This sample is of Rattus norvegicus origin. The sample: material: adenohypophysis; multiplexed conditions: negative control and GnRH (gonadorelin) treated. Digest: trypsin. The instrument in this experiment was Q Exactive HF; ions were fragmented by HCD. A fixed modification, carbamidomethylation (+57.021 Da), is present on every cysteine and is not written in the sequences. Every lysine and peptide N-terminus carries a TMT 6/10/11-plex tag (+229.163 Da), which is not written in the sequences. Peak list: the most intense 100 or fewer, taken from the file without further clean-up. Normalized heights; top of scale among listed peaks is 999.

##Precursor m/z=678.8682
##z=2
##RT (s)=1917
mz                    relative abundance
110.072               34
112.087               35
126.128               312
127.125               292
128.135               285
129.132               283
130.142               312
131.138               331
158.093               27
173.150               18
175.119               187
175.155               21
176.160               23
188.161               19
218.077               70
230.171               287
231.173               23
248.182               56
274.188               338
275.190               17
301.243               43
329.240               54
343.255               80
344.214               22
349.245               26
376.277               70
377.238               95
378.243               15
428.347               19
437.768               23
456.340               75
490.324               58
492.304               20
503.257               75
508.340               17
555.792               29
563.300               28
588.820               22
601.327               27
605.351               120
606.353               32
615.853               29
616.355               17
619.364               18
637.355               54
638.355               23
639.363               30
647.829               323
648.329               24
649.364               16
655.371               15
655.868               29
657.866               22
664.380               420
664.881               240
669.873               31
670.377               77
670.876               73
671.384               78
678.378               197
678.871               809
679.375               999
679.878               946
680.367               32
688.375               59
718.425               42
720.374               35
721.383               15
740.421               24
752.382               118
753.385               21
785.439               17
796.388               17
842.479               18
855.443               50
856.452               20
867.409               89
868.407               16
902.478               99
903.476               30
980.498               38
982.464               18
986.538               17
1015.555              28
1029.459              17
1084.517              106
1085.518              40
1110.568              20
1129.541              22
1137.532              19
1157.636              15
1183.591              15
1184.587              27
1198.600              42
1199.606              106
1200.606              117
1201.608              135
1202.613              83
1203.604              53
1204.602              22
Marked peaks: y1 +K at 376.28; y3 +CT at 637.36; y4 +D at 752.38; y5 +N(deam) at 867.41; y6 +I at 980.50; b1 +F at 377.24; b2 +I at 490.32; b3 +N(deam) at 605.35; b4 +D at 720.37; a1 at 349.25; prec++ at 678.87; tag ion at 230.17; reporter ion at 126.13; reporter ion at 127.13; reporter ion at 128.14; reporter ion at 129.13; reporter ion at 130.14; reporter ion at 131.14; tag ion 13C at 231.17; b1 13C at 378.24; b3 13C at 606.35; y3 13C at 638.36; prec++ 13C at 679.38; prec++ 13C2 at 679.88; b4 13C at 721.38; y4 13C at 753.39; y5 13C at 868.41
Candidates:
1. FIN(deam)DCTK (almost certain, 99%)
Elemental formula: C54[13C]8H99N11[15N]2O18S
Calculated mass: 1355.7161 Da
Backbone bonds with an ion: 5 of 6
Observed mass: 1355.722 Da
Order not fixed by the main ion series: C5-T6